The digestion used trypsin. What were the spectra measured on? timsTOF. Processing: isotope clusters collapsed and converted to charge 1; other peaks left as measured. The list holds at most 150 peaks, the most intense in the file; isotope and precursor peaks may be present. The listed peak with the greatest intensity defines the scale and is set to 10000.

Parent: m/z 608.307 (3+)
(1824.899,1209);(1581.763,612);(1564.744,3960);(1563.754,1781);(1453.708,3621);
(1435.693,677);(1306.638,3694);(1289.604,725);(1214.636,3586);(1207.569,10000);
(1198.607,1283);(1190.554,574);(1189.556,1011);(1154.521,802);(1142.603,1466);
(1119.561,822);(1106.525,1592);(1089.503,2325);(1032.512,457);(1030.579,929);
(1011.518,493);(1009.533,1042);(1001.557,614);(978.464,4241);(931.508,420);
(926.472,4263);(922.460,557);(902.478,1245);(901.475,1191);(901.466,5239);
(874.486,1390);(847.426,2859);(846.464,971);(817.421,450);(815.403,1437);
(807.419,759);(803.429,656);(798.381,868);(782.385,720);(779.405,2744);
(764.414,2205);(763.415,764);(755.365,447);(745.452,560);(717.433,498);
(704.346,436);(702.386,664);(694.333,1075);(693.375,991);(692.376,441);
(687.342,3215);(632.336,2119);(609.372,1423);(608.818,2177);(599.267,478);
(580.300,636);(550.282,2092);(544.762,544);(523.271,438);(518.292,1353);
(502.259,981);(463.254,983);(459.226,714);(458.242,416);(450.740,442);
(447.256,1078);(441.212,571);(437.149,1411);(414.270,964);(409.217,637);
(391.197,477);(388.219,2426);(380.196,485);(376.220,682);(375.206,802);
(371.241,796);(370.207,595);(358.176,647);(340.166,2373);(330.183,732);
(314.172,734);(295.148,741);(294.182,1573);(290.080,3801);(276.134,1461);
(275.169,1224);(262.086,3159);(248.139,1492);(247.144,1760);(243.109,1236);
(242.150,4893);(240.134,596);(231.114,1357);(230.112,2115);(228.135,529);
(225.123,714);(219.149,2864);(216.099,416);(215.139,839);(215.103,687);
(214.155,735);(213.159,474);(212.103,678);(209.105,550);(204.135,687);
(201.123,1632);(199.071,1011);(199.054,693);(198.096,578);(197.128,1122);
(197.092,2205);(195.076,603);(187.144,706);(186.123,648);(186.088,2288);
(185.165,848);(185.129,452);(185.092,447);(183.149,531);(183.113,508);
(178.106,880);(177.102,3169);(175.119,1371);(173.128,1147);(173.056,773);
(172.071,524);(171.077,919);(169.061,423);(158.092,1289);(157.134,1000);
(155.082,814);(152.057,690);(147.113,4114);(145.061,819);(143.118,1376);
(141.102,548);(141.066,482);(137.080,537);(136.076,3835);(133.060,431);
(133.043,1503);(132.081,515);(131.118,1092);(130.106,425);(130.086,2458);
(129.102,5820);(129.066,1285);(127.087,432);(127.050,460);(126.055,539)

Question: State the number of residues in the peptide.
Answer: Length: 16 residues.

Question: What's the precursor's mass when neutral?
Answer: With 1.00728 as the proton mass, (m/z − 1.00728) × 3 = 1821.899 Da.

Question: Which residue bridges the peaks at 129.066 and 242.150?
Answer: Observed difference: 113.084. Matching residue: leucine or isoleucine (L/I). Residue mass: 113.084.

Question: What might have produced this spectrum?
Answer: GAIQFVTQYQHSSTQK
Chance of being right: 99%

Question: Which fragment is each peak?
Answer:
m/z 147.113: y1
m/z 275.169: y2
m/z 376.220: y3
m/z 463.254: y4
m/z 550.282: y5
m/z 687.342: y6
m/z 815.403: y7
m/z 978.464: y8
m/z 1106.525: y9
m/z 1207.569: y10
m/z 1306.638: y11
m/z 1453.708: y12
m/z 1581.763: y13
m/z 129.066: b2
m/z 242.150: b3
m/z 370.207: b4
m/z 129.102: y1-18
m/z 130.086: y1-17
m/z 798.381: y7-17
m/z 1089.503: y9-17
m/z 544.762: y9-18(2+)
m/z 1189.556: y10-18
m/z 1289.604: y11-17
m/z 1435.693: y12-18
m/z 1563.754: y13-18
m/z 1564.744: y13-17
m/z 782.385: y13-18(2+)
m/z 214.155: a3
m/z 375.206: int. QFV
m/z 136.076: imm Y
m/z 130.106: y1-18 isotope
m/z 137.080: imm Y isotope
m/z 1190.554: y10-18 isotope